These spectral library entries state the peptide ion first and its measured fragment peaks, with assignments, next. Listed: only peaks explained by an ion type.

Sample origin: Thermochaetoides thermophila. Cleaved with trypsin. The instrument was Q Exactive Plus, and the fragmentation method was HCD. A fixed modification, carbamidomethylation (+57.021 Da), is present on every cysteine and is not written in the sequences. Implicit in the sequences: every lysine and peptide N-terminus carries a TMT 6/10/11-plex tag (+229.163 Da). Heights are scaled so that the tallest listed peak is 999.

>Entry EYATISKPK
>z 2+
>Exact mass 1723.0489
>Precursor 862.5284
473.327,999 (y2)
230.169,668 (cleaved tag)
917.615,584 (y4)
359.211,442 (b1)
694.360,387 (b4)
1251.734,385 (b7)
1131.748,305 (y6)
593.311,293 (b3)
522.274,290 (b2)
853.524,290 (precursor-H2O^2+)
807.443,235 (b5)
1030.701,231 (y5)
1202.780,221 (y7)
626.369,210 (b7^2+)
1365.848,206 (y8)
683.427,150 (y8^2+)
331.216,135 (a1)
894.467,131 (b6)
830.583,113 (y3)
1233.723,112 (b7-H2O)
376.273,97 (y1)
1223.734,94 (a7)
789.432,86 (b5-H2O)
566.879,76 (y6^2+ isotope)
565.314,72 (a3)
566.377,70 (y6^2+)
779.448,68 (a5)
459.310,57 (y4^2+)
494.279,54 (a2)
$$$$
Est. probability: 99%

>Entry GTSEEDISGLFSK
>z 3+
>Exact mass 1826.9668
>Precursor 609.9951
848.382,999 (b6)
463.306,604 (y2)
376.274,377 (y1)
1105.518,329 (b9)
120.080,206 (Imm-F)
230.170,204 (cleaved tag)
780.480,165 (y5)
604.313,164 (b4)
867.514,155 (y6)
733.355,142 (b5)
961.466,95 (b7)
723.459,69 (y4)
1048.499,69 (b8)
1087.507,65 (b9-H2O)
830.373,57 (b6-H2O)
475.270,50 (b3)
1218.603,48 (b10)
592.365,48 (y3-H2O)
245.076,40 (int. ED)
258.144,38 (int. ISG)
201.123,36 (int. IS)
305.691,31 (y3^2+)
$$$$
Est. probability: 99%

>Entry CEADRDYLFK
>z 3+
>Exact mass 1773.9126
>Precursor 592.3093
376.274,999 (y1)
230.170,938 (cleaved tag)
523.343,890 (y2)
535.812,644 (y6^2+)
705.306,554 (b4)
136.075,535 (Imm-Y)
488.720,512 (b6^2+)
959.407,474 (b6-NH3)
799.490,347 (y4)
636.427,346 (y3)
628.845,311 (y8^2+)
519.242,264 (b2)
1122.465,202 (b7-NH3)
133.043,189 (Imm-C(cam))
120.080,176 (Imm-F)
586.641,173 (precursor-NH3^3+)
$$$$
Est. probability: 99%